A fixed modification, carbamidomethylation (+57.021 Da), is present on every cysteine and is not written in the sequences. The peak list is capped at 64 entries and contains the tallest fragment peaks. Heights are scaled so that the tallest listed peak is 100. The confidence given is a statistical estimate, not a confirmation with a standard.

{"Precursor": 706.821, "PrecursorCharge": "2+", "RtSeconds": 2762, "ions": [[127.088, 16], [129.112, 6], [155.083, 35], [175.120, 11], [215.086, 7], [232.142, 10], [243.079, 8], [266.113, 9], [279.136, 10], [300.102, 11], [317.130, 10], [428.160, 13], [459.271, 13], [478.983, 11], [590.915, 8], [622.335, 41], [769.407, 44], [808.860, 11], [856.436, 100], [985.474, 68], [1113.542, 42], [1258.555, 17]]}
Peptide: [+42.0106]-PCQESFYNLGR
P(correct): 99%
Formula: C61H89N17O20S | Intensity explained: 70% | Protein match: General transcription factor 3C polypeptide 3 (GTF3C3, Q9Y5Q9) | Location: 809-819 | Species: Homo sapiens | Precursor neutral mass: 1411.627 Da
Assignments:
- y1, 175.120
- y2, 232.142
- b2, 300.102
- b3, 428.160
- y4, 459.271
- y5, 622.335
- y6, 769.407
- y7, 856.436
- y8, 985.474
- y9, 1113.542

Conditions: Sample from Homo sapiens. The method of fragmentation was HCD.